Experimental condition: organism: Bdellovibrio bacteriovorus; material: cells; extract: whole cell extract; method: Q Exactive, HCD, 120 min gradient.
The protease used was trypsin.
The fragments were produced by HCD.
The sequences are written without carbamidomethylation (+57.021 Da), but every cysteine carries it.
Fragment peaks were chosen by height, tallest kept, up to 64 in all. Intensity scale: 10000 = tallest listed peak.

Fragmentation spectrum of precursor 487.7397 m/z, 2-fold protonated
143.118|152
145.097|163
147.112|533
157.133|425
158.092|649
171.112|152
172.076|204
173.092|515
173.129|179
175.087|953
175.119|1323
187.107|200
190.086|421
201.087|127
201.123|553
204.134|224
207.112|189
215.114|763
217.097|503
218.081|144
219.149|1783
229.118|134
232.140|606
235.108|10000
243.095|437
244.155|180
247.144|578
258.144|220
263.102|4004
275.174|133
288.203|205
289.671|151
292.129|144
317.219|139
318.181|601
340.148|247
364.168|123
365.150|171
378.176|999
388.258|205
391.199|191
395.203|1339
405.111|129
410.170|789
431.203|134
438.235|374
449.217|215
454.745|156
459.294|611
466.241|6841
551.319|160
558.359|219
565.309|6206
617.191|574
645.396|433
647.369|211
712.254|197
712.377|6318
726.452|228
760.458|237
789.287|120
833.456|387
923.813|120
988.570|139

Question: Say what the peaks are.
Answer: 143.118 is internal VA-CO, 158.092 is y1-NH3, 171.112 is internal VA, 175.119 is y1, 215.114 is y2-NH3, 219.149 is internal FV-CO, 232.140 is y2, 235.108 is a2, 247.144 is internal FV, 263.102 is b2, 292.129 is internal AYG, 318.181 is internal FVA, 378.176 is y3-NH3, 391.199 is internal VAYG, 395.203 is y3, 410.170 is b3, 449.217 is y4-NH3, 466.241 is y4, 565.309 is y5, 712.377 is y6

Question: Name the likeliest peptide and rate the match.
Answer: DFFVAYGR
Match confidence: 0.99